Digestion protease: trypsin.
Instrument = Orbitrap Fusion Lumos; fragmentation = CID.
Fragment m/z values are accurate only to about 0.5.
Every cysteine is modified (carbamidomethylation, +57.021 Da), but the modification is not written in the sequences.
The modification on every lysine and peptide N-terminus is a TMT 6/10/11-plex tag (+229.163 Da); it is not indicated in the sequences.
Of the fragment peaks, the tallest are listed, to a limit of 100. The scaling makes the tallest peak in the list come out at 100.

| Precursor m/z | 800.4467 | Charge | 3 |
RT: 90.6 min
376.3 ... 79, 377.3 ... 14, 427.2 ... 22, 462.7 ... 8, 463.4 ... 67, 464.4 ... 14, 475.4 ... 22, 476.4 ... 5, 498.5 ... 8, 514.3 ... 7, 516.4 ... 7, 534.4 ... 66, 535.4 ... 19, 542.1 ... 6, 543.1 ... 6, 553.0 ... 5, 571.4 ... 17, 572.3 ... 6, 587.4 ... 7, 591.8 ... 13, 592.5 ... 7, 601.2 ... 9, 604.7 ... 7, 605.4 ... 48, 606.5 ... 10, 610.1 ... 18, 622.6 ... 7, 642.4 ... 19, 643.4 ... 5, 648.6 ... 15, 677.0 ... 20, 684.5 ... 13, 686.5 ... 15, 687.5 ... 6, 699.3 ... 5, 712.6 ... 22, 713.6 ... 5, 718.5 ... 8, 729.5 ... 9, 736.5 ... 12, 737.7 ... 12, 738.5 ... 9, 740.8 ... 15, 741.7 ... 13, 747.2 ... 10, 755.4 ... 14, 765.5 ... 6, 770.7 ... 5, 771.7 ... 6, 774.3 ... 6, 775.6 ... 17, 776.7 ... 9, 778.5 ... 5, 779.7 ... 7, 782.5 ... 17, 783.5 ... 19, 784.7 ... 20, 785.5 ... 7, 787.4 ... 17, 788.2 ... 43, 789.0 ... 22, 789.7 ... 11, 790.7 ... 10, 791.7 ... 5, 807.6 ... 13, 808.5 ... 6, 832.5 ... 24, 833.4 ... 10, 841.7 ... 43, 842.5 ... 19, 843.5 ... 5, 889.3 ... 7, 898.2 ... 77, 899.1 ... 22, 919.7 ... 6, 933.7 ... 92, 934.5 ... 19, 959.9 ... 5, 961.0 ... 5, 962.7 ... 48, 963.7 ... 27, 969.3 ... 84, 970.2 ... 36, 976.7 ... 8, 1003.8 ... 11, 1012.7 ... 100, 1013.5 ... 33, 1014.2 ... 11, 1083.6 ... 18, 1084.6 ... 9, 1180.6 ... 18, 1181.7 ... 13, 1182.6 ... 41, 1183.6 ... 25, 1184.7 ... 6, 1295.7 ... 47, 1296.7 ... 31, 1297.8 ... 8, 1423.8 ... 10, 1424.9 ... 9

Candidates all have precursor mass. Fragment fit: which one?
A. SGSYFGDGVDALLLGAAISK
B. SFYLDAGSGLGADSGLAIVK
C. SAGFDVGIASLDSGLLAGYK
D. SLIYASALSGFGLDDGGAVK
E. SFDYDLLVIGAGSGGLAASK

It is E, SFDYDLLVIGAGSGGLAASK. Looking at matched b and y ions, we get 7 for A, 7 for B, 7 for C, 6 for D and 16 for E.

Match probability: 99%
Annotated peaks: 376.3: y1, 463.4: y2, 534.4: y3, 605.4: y4, 718.5: y5, 919.7: y8, 976.7: y9, 553.0: y11++, 1083.6: b7, 1182.6: b8, 1295.7: b9, 677.0: b10++, 1423.8: b11, 712.6: b11++, 784.7: b13++, 841.7: b15++, 898.2: b16++, 933.7: b17++, 969.3: b18++, 1012.7: b19++, 516.4: y3-H2O, 587.4: y4-H2O, 1003.8: b19-H2O++, 775.6: y6 or b13-H2O++, 832.5: y7 or b15-H2O++, 377.3: y1 M+1, 464.4: y2 M+1, 535.4: y3 M+1, 606.5: y4 M+1, 1084.6: b7 M+1, 1183.6: b8 M+1, 1296.7: b9 M+1, 1424.9: b11 M+1